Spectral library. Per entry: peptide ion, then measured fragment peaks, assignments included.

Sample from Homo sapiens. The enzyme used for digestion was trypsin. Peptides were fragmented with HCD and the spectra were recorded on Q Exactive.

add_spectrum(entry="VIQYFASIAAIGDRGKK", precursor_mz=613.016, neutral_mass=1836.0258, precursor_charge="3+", mz_values=[101.0711,110.0714,120.0807,129.1021,130.0859,136.0754,147.1125,157.0970,175.1188,185.0919,185.1646,213.1594,226.1183,242.1495,246.1229,247.1070,264.1340,274.1183,283.1435,292.1285,311.1384,341.2176,343.1966,382.1766,389.2502,422.1694,439.1964,458.2717,488.3286,490.7787,493.2068,536.2910,558.3284,562.2266,569.2861,593.3395,593.8469,660.3765,667.3810,730.4077,730.8851,731.3856,739.8965,740.4046,748.9123,764.3625,769.4332,773.4595,787.4369,795.4264,797.4279,803.9355,804.4310,812.9411,844.4977,869.4867,912.4546,915.5344,1023.4847,1028.6158,1040.5046,1115.6497,1186.6865,1333.7561], intensity_values=[3049,392,2379,1047,503,806,1058,1156,632,788,9999,2888,428,1184,384,756,1471,402,991,1067,842,1533,387,384,390,1323,874,804,1145,1198,615,1888,2181,501,1615,1221,2566,3449,3171,423,415,431,784,945,4682,442,523,1877,416,682,1942,2658,4711,3925,3391,506,2489,5454,680,1211,1450,2196,2076,1149], assignment=["Q immonium","","F immonium","y1-18","y1-17","Y immonium","y1","","","","a2","b2","","int. IQ","","","int. QY-28","","int. YF-28","int. QY","int. YF","b3","int. ASIA","int. YFA","","","int. QYF","y9^2","y4","","","","y11^2","","","","y12^2","y6","y13^2","","","","","y14-17^2","y14^2","","","y7","","","","y15-18^2","y15-17^2","y15^2","y8","y16^2","","y9","","y10","","y11","y12","y13"])
Estimated probability: 99%

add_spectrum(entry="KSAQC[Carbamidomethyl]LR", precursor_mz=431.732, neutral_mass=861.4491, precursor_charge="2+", mz_values=[101.1077,110.0713,129.1021,129.1068,130.0861,144.0807,147.1125,156.0764,158.0919,171.1130,175.1187,182.0448,198.1232,199.1073,204.1341,209.2798,218.1495,260.1960,262.1393,272.1235,275.1711,280.6521,288.2021,303.8767,336.7128,414.7059,422.7256,423.2180,448.2333,475.2071,559.2637,560.2980,576.2914,599.2876,645.3120,647.3277,671.3218,688.3529,716.3491,734.3593,734.4373,744.3419], intensity_values=[452,253,5473,105,1017,135,1321,1097,112,229,1034,146,154,273,155,120,261,131,327,337,125,128,153,118,123,120,601,1337,511,385,257,226,889,106,735,3049,106,779,1272,9999,121,626], assignment=["a1","","","","","","","","y1-17","","y1","","b2-18","b2-17","","","","","","","","","y2","","","","parent-18^2","parent-17^2","y3","","y4-17","","y4","","","y5","b6-17","","y6-18","y6","",""])
Estimated probability: 99%

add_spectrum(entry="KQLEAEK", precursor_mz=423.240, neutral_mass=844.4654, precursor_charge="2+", mz_values=[101.0712,101.1075,102.0552,110.0714,112.0760,129.1021,130.0862,136.0756,147.1125,155.1171,159.1126,175.1188,187.1079,201.0868,205.0963,209.2430,221.1282,222.1230,233.0915,237.1342,239.1500,240.1341,242.1858,243.1336,249.1592,250.1187,250.3506,257.1604,258.1444,267.1160,276.1551,303.8725,310.1762,314.1689,330.1489,344.3685,347.1917,354.1648,370.2426,371.1920,379.2098,405.7206,406.2110,414.7260,425.2034,442.2310,443.2119,458.2234,476.2346,478.2460,485.6314,488.2580,499.2840,534.3049,553.3039,567.2874,570.3234,571.2703,589.3177,681.3536,682.3412,699.3646,700.3492,717.3747], intensity_values=[632,337,820,220,220,9999,2727,1420,4987,215,295,989,176,696,193,518,255,284,332,247,756,1515,169,195,676,2059,163,254,667,698,898,191,689,209,160,168,1485,290,196,330,166,234,532,1981,238,187,338,263,973,187,203,256,214,186,779,1554,742,240,3518,196,773,1506,2573,3410], assignment=["Q immonium","a1","E immonium","","","y1-18","y1-17","","y1","","","","","int. EA","","","","","","","b2-18","b2-17","","int. LE","","","","b2","y2-18","","y2","","","int. LEA","","","y3","","b3","int. QLE","","","","parent-17^2","","int. QLEA","int. LEAE","y4-18","y4","","","","b4","","","","b5","","y5","b6-18","b6-17","b6","y6-17","y6"])
Estimated probability: 99%

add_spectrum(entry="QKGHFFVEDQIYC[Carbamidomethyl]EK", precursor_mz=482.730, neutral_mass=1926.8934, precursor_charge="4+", mz_values=[101.0711,102.0552,120.0807,129.0656,129.1020,130.0860,133.0604,136.0754,147.1125,181.0967,197.1279,199.0708,207.7744,219.1485,226.0816,227.0656,229.1183,233.0916,239.1498,240.1339,244.0922,258.1445,262.0849,276.1550,290.0802,295.1432,300.1284,324.1010,337.1137,350.1888,350.6802,362.1339,364.1863,373.1908,400.2157,406.1964,413.7205,414.2172,417.2073,418.1740,422.7267,434.2118,436.1852,453.1421,478.2418,487.2483,527.2454,535.7549,536.2502,544.2682,544.7611,553.2775,580.2979,581.2822,591.2747,599.2478,599.7834,712.3311,727.3635,728.3496,826.4325,827.4172,956.4628,1071.4896], intensity_values=[1167,746,2915,634,1450,440,507,3376,664,1105,755,454,368,519,401,649,532,624,457,656,707,1836,461,1643,608,416,638,1056,437,439,634,546,1046,455,1474,417,1209,746,645,403,682,676,4245,522,695,559,438,1627,1888,663,2167,993,526,684,568,9999,530,1581,604,1082,463,1276,624,464], assignment=["a1","E immonium","b2-18^2","","y1-18","y1-17","","Y immonium","y1","","","","","","","","int. VE","","b2-18","b2-17","int. DQ","y2-18","int. C[Carbamidomethyl]E-28","y2","int. C[Carbamidomethyl]E","int. FF","y4^2","int. YC[Carbamidomethyl]","","","","","b6-18^2","b6^2","","b10^3","b7-18^2","b7-17^2","","y3-18","b7^2","b4-17","y3","int. YC[Carbamidomethyl]E","b8-18^2","b8^2","","b9-18^2","b9-17^2","","b9^2","","b5-18","b5-17","","y4","b10-18^2","y5","b6-18","b6-17","b7-18","b7-17","b8-17","b9-17"])
Estimated probability: 99%